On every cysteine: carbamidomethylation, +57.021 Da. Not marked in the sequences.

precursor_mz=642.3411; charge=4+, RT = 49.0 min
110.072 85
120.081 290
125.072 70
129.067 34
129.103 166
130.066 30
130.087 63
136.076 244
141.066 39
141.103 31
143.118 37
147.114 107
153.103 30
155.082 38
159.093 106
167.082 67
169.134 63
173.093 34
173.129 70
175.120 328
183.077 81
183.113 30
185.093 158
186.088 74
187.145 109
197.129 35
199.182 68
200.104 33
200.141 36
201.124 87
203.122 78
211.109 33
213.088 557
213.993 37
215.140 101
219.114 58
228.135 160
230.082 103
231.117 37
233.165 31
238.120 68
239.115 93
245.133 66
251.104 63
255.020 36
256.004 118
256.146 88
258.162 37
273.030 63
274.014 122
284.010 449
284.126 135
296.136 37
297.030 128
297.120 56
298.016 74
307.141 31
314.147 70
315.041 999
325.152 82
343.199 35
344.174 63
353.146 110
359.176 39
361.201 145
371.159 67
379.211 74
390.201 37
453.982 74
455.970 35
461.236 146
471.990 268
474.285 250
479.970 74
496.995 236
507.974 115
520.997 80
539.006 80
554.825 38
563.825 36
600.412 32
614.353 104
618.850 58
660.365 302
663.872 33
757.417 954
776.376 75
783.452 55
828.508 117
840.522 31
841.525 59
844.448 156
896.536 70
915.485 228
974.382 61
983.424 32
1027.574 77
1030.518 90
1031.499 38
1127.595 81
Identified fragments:
* 175.120 = y(1) +R
* 361.201 = y(2) +W
* 474.285 = y(3) +L
* 660.365 = y(4) +W
* 757.417 = y(5) +P
* 379.211 = y(5)^2
* 844.448 = y(6) +S
* 915.485 = y(7) +A
* 1030.518 = y(8) +D
* 783.452 = b(6)
* 896.536 = b(7) +L
* 1027.574 = b(8) +M
* 343.199 = b(8)^3
* 563.825 = b(9)^2 +V
* 344.174 = y(2)-NH3
* 554.825 = b(9)-H2O^2
* 618.850 = b(10)-H2O^2
* 284.126 = internal PDA
* 314.147 = internal QAN
* 359.176 = internal MVQ
* 371.159 = internal PDAS
* 159.093 = imm(W)
Top candidate: QKRQELLMVQANPDASPWLWR (0.99)
Molecular formula: C115H180N34O31S; Precursor error: +3.1 ppm; Protein match: Tubby-related protein 2 (TULP2, O00295); Protein positions: 38-58; Species: Homo sapiens; Observed mass: 2565.335 Da; Stretches of unproven order: Q1-L6, Q10-P13

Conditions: In terms of species, the sample is from Homo sapiens. The protein sample was treated with trypsin for digestion. Fragmentation by HCD.